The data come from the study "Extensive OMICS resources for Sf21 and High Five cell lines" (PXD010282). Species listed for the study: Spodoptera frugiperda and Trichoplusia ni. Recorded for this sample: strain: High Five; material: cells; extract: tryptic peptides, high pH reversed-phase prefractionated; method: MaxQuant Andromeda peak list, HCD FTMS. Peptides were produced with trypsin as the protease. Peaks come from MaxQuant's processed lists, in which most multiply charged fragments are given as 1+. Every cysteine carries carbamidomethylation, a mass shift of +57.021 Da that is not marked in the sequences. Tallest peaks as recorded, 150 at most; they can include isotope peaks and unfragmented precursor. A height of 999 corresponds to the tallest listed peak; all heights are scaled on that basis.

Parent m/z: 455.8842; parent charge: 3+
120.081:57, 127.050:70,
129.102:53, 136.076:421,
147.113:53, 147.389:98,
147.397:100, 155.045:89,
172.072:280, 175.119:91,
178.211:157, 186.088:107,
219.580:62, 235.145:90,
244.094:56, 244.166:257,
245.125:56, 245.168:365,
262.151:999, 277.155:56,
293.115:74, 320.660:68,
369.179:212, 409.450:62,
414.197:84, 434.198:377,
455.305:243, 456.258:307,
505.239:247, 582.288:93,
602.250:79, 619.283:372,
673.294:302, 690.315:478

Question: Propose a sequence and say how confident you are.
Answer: GNELYVANAGDSR - 99%

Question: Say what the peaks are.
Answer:
136.076 → imm(Y)
155.045 → b2-NH3
172.072 → b2
175.119 → y1
186.088 → int AN
244.094 → int NE
245.125 → y2-NH3
262.151 → y2
277.155 → int LY
414.197 → b4
434.198 → y4
505.239 → y5
602.250 → y6-NH3
619.283 → y6
673.294 → y7-NH3
690.315 → y7

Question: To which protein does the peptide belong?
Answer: protein-serine/threonine phosphatase (LOC113505975, A0A7E5WWV2, Trichoplusia ni), residues 464 to 476.

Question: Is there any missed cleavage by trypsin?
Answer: No, none.

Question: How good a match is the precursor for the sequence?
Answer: That is an error of -0.9 ppm, since the calculated m/z is 455.8846.

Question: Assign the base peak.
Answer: The ion at m/z 262.151 is y2, corresponding to the last 2 residues (SR), charge 1+.